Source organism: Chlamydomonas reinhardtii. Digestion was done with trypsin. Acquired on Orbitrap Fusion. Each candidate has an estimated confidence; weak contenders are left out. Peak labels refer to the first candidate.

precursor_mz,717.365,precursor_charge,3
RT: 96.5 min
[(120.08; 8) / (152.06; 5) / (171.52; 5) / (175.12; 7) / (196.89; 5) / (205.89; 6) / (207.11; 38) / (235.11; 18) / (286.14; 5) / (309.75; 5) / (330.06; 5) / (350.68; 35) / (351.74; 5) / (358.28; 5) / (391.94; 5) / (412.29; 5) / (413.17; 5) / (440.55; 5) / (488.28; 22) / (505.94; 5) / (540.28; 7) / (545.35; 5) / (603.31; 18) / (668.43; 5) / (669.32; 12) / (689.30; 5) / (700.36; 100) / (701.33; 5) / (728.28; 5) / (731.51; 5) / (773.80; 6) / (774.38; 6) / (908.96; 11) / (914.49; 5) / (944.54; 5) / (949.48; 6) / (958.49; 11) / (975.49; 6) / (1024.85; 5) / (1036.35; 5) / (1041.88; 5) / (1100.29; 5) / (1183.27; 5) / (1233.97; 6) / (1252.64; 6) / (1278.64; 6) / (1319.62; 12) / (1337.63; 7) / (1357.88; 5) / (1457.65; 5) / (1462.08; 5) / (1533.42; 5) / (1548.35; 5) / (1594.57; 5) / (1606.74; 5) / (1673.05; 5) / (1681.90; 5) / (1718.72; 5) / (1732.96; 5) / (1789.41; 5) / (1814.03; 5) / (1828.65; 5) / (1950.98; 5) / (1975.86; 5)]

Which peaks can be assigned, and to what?
700.36 [y6]; 207.11 [a2]; 350.68 [y6^2]; 488.28 [y4]; 235.11 [b2]; 603.31 [y5]; 1319.62 [b12-H2O]; 669.32 [b12^2]; 958.49 [y17^2]; 908.96 [y16^2]; 120.08 [immonium F]; 1337.63 [b12]; 175.12 [y1]; 774.38 [b7]; 949.48 [y17-H2O^2]; 914.49 [y8]; 413.17 [int(PDEA)]

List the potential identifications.
SFVTTTHVTFDTLPDEAIR - 0.99